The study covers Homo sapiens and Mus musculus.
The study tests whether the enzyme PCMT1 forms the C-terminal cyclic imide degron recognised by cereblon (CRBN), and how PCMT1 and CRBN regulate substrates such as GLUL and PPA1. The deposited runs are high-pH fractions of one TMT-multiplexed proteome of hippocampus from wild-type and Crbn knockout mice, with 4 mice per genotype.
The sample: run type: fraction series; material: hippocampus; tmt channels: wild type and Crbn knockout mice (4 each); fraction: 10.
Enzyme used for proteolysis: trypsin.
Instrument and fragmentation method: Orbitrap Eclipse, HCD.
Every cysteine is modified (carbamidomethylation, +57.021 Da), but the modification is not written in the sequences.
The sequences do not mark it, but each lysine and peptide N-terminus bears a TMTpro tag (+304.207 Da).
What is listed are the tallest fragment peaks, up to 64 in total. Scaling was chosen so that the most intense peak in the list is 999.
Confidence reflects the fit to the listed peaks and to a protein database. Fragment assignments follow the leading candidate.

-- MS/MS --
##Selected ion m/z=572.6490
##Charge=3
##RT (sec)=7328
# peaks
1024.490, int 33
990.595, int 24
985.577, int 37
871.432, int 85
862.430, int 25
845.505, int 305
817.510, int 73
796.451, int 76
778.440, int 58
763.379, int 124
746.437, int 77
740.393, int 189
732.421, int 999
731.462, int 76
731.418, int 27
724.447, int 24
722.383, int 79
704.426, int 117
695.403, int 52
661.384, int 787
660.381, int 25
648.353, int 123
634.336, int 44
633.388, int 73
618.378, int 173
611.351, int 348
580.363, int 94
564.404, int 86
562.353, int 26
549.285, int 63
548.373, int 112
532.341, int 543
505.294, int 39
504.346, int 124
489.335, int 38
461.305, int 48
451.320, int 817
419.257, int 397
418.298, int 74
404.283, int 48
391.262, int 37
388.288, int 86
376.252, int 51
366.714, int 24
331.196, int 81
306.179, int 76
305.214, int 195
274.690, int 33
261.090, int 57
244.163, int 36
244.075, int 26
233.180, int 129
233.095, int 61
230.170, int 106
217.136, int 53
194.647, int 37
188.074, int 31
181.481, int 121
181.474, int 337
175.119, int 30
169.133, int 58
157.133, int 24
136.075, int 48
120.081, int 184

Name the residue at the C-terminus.
Lysine, K.

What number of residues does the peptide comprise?
Residue count: 9.

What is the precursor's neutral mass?
1714.925 Da; that is (m/z − 1.00728) times 3.

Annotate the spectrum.
233.10 ME-CO internal
261.09 ME internal
305.21 intact tag
306.18 y2++
391.26 a1
419.26 b1
451.32 y1
504.35 a2
532.34 b2
611.35 y2
633.39 a3
661.38 b3
704.43 a4
722.38 y3-H2O
732.42 b4
740.39 y3
817.51 a5
845.51 b5
871.43 y4

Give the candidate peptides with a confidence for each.
NIEALMECK (high)

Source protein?
PHD finger protein 3 (Phf3, B2RQG2, Mus musculus), residues 268 to 276.